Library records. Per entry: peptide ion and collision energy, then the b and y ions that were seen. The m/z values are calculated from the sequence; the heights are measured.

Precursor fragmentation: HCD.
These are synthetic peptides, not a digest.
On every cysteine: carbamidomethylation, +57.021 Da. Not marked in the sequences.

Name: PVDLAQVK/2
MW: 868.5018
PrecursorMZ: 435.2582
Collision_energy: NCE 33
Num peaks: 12
147.113 19 y1
197.128 29 b2
246.181 21 y2
312.155 32 b3
374.240 13 y3
425.239 10 b4
445.277 25 y4
496.277 10 b5
558.361 29 y5
624.335 6 b6
673.388 100 y6
772.456 49 y7

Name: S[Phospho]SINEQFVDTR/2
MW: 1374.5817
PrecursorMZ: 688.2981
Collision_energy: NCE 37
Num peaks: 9
175.119 16 y1
255.038 3 b2
276.167 100 y2
391.194 19 y3
490.262 16 y4
637.330 38 y5
765.389 31 y6
894.432 28 y7
1008.474 47 y8

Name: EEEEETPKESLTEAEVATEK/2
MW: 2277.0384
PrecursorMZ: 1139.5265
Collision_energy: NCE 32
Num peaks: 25
147.113 27 y1
259.092 71 b2
276.155 34 y2
377.203 81 y3
388.135 56 b3
448.240 100 y4
517.178 23 b4
547.309 66 y5
646.220 38 b5
676.351 25 y6
747.268 52 b6
747.388 33 y7
766.396 63 y14++
801.854 27 b14++
816.920 62 y15++
866.376 31 b15++
876.431 8 y8
881.441 12 y16++
945.963 12 y17++
977.479 36 y9
1010.484 38 y18++
1101.458 12 b9
1177.595 45 y11
1306.637 14 y12
1531.785 74 y14

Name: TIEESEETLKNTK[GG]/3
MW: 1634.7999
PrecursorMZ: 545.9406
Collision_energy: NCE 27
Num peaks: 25
215.139 91 b2
261.156 39 y1
344.182 13 b3
362.203 21 y2
409.740 3 y6++
473.224 5 b4
474.261 5 y7++
476.246 17 y3
538.783 4 y8++
560.256 4 b5
580.788 5 b10++
582.299 23 y9++
604.341 45 y4
637.809 10 b11++
646.820 16 y10++
711.341 100 y11++
717.425 32 y5
767.883 6 y12++
818.341 6 b7
818.473 40 y6
947.516 26 y7
1032.473 2 b9
1076.558 8 y8
1163.590 22 y9
1292.633 2 y10

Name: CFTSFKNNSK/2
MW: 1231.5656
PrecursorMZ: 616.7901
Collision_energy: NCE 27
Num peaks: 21
147.113 13 y1
234.145 9 y2
308.106 52 b2
348.188 5 y3
409.154 30 b3
412.717 3 y7++
462.231 19 y4
463.241 24 y8++
496.186 4 b4
536.775 18 y9++
543.737 3 b9++
590.326 19 y5
643.254 2 b5
737.394 23 y6
771.349 2 b6
824.426 50 y7
885.392 2 b7
925.474 100 y8
999.435 5 b8
1072.542 6 y9
1086.467 7 b9

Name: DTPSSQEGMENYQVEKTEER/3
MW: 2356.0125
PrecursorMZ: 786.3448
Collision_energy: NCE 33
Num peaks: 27
175.119 24 y1
217.082 29 b2
304.162 48 y2
331.677 4 y5++
433.204 16 y3
445.733 3 y7++
509.762 3 y8++
534.252 44 y4
591.293 13 y9++
648.315 22 y10++
662.347 42 y5
712.836 23 y11++
778.357 16 y12++
791.389 77 y6
806.867 100 y13++
871.388 67 y14++
890.458 68 y7
935.418 22 y15++
978.934 65 y16++
1018.516 43 y8
1022.450 76 y17++
1027.436 10 b18++
1070.976 44 y18++
1181.580 19 y9
1295.623 22 y10
1424.665 15 y11
1612.727 3 y13

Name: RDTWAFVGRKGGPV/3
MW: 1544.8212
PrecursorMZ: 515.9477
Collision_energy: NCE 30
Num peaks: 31
118.086 4 y1
215.139 23 y2
272.135 3 b2
272.160 3 y3
280.135 7 b4++
315.653 7 b5++
329.182 1 y4
335.703 10 y7++
373.183 7 b3
385.238 24 y8++
389.188 4 b6++
438.722 1 b7++
457.277 6 y5
458.772 27 y9++
494.290 8 y10++
545.283 6 b9++
559.262 26 b4
587.330 2 y11++
609.331 10 b10++
613.378 3 y6
630.299 100 b5
637.854 12 y12++
666.352 42 b12++
670.399 71 y7
695.367 3 y13++
714.878 2 b13++
769.468 43 y8
777.368 52 b6
876.436 3 b7
916.536 20 y9
987.573 4 y10

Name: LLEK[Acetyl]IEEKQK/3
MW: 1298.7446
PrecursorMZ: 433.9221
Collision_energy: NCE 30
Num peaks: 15
147.113 41 y1
227.175 26 b2
275.171 22 y2
387.721 5 y6++
403.266 20 y3
472.774 58 y7++
526.324 11 b4
532.309 33 y4
537.295 88 y8++
577.327 3 b9++
593.838 100 y9++
661.352 74 y5
774.436 78 y6
944.541 28 y7
1073.584 3 y8

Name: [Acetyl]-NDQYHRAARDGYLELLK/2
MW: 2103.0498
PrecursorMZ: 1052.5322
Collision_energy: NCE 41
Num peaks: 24
147.113 88 y1
260.197 70 y2
272.088 100 b2
373.281 29 y3
400.146 82 b3
502.324 16 y4
563.210 32 b4
577.776 22 b9++
615.408 10 y5
635.290 54 b10++
663.800 13 b11++
700.269 34 b5
771.431 5 y13++
801.874 13 b13++
835.492 14 y7
856.370 31 b6
866.395 61 b14++
916.992 18 y15++
922.937 9 b15++
927.407 12 b7
979.479 10 b16++
998.444 26 b8
1154.545 7 b9
1248.695 20 y11

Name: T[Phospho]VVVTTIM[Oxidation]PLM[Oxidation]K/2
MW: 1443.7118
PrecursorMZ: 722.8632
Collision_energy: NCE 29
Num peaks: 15
147.113 6 y1
281.090 28 b2
294.148 13 y2
380.158 46 b3
407.232 2 y3
479.227 4 b4
483.754 7 y8++
504.285 83 y4
533.288 3 y9++
651.320 47 y5
764.404 34 y6
865.452 44 y7
966.500 100 y8
1065.568 75 y9
1164.637 18 y10

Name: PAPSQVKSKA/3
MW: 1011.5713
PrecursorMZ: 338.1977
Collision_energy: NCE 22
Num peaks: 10
169.097 19 b2
305.182 3 y3
374.222 3 y7++
422.748 100 y8++
433.277 5 y4
458.267 28 y9++
481.241 3 b5
532.345 5 y5
660.404 3 y6
747.436 7 y7

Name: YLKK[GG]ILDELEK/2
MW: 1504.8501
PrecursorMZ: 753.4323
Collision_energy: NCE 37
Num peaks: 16
147.113 100 y1
276.155 63 y2
277.155 21 b2
389.239 46 y3
518.282 48 y4
615.359 48 y9++
615.858 24 b9++
633.309 51 y5
647.388 50 b4
746.393 84 y6
760.472 29 b5
859.477 96 y7
1101.615 99 y8
1117.625 20 b8
1229.710 52 y9
1230.709 19 b9

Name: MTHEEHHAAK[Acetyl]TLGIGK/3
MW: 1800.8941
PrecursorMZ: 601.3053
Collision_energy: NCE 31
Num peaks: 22
147.113 44 y1
204.134 100 y2
233.095 16 b2
317.218 38 y3
370.154 15 b3
374.240 33 y4
451.682 45 b7++
487.201 16 b8++
519.309 40 y10++
587.838 15 y11++
588.372 35 y6
607.772 29 b10++
628.240 16 b5
652.359 16 y12++
716.881 33 y13++
743.349 51 b13++
758.477 16 y7
765.298 58 b6
785.410 80 y14++
829.514 69 y8
835.934 42 y15++
900.551 64 y9